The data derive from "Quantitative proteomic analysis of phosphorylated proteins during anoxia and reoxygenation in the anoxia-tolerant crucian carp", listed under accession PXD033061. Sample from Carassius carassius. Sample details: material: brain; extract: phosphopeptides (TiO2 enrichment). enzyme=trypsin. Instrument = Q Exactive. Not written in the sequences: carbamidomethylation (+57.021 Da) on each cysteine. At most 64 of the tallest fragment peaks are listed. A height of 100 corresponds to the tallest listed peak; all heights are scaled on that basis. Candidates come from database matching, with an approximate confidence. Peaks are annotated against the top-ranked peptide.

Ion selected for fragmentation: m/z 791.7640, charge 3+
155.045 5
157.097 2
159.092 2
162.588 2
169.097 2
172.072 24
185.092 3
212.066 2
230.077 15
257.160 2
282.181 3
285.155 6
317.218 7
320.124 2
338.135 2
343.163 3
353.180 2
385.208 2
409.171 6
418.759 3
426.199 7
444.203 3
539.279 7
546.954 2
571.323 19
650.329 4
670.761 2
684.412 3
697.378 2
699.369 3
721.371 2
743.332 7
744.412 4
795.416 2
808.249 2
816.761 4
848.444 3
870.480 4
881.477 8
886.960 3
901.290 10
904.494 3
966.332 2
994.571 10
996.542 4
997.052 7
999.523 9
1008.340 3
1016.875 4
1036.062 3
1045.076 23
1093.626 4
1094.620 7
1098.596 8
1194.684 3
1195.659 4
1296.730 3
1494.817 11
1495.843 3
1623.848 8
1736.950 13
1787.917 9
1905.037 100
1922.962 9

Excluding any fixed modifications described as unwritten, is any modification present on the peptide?
No, nothing to report.

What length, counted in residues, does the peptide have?
The peptide is 23 residues long.

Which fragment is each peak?
y3 +GIK 317.218
y7 744.412
y8 +H 881.477
y9 +I 994.571
y10 +V 1093.626
y11 +T 1194.684
y14 +AQT 1494.817
y15 +E 1623.848
y16 +L 1736.950
y17++ +A 904.494
y18 +P 1905.037
y19++ +S 996.542
y20++ +P 1045.076
b2 +GN 172.072
b3 +L 285.155
y20-H2O++ 1036.062
b2-NH3 155.045
a3 257.160
int. PS-CO 157.097
int. PA 169.097
int. PS 185.092
int. PAL 282.181
int. PSPA 353.180
int. ALEA 385.208

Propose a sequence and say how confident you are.
GNLPSPALEAQTTVIHNVVDGIK, 0.99

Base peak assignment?
Assignment for m/z 1905.037: y18, i.e. the last 18 residues (PALEAQTTVIHNVVDGIK), charge 1+.

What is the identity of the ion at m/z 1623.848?
m/z 1623.848 is y15: the last 15 residues (EAQTTVIHNVVDGIK), charge 1+.

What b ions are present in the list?
b2 and b3.